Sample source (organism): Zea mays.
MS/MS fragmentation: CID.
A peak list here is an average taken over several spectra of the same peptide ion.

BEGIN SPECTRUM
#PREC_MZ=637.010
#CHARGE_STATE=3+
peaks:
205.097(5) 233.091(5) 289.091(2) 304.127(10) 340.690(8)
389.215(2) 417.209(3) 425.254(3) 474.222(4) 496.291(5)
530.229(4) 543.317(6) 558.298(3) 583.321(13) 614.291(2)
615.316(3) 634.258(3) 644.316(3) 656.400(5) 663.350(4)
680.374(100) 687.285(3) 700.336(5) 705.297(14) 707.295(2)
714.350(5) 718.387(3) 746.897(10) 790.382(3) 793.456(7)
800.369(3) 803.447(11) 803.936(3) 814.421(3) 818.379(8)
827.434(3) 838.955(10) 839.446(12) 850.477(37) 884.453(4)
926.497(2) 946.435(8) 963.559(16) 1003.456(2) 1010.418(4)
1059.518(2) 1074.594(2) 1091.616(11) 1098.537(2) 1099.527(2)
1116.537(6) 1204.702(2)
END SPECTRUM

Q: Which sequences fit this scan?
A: TMAIGC[Carbamidomethyl]AIQLGIPSAIHR, probability 99%

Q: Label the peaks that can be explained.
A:
y3+: 425.25
y4+: 496.29
y5+: 583.32
y6+: 680.37
y6++: 340.69
y7+: 793.46
y8+: 850.48
y9+: 963.56
y10+: 1091.62
y11+: 1204.70
y13++: 718.39
y14++: 746.90
y16++: 838.96
b2+: 233.09
b3+: 304.13
b4+: 417.21
b6+: 634.26
b7+: 705.30
b8+: 818.38
b9+: 946.44
b10+: 1059.52
b11+: 1116.54
y6-NH3+: 663.35
y10-NH3+: 1074.59
b7-H2O+: 687.29
b8-H2O+: 800.37
b11-H2O+: 1098.54
a2+: 205.10
a4+: 389.22
a8+: 790.38
GC[Carbamidomethyl]A internal: 289.09
y16++ isotope: 839.45
b11-H2O+ isotope: 1099.53

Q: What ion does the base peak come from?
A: That peak, m/z 680.374, is y6+: the last 6 residues (PSAIHR), charge 1+.

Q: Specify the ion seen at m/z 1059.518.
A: mz=1059.518; ion=b10+; description=the first 10 residues (TMAIGCAIQL), charge 1+

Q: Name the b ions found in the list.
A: b2, b3, b4, b6, b7, b8, b9, b10 and b11.